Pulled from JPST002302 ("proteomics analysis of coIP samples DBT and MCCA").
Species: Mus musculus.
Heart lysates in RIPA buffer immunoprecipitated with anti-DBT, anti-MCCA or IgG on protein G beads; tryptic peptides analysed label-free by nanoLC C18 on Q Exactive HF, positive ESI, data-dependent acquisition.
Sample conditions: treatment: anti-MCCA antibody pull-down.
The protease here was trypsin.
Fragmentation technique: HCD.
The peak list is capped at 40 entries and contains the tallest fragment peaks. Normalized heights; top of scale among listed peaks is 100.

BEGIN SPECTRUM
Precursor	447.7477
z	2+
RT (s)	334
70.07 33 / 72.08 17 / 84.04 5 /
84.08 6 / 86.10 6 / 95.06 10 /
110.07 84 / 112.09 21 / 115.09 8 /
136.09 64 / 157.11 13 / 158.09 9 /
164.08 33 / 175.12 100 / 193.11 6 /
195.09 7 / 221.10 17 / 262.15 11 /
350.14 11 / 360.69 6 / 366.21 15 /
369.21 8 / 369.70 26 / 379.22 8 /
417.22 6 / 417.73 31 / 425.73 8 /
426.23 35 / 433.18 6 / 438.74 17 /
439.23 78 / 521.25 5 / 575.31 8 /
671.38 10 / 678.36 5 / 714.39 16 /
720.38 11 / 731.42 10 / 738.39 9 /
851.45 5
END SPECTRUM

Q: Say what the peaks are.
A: 175.12 [y1], 731.42 [y6], 366.21 [y6²⁺], 164.08 [b1], 221.10 [b2], 350.14 [b3], 720.38 [b6], 360.69 [b6²⁺], 157.11 [y1-H2O], 158.09 [y1-NH3], 714.39 [y6-NH3], 433.18 [b4-H2O], 136.09 [a1], 193.11 [a2], 438.74 [precursor-H2O²⁺], 439.23 [precursor-NH3²⁺], 84.04 [imm E-H2O], 86.10 [imm L/I], 110.07 [imm H], 112.09 [imm R-NH3]

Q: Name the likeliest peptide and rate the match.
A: [Delta:H(2)C(2)]-HGETLRR, probable, 85%